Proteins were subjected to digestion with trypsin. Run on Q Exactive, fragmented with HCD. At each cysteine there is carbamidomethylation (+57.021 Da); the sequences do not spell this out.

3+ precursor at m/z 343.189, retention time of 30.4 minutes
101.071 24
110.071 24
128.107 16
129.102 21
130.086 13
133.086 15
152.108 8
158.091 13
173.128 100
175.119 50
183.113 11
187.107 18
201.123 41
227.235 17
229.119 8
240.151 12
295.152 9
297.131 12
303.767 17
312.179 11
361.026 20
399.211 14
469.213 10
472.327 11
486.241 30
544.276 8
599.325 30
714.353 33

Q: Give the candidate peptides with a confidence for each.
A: TVIDISSHR, almost certain, 99%

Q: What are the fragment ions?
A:
mz,ion
110.071,Imm-H
158.091,y1-NH3
173.128,a2
175.119,y1
183.113,b2-H2O
201.123,b2
229.119,int. ID
295.152,y2-NH3
312.179,y2
399.211,y3
469.213,y4-NH3
486.241,y4
599.325,y5
714.353,y6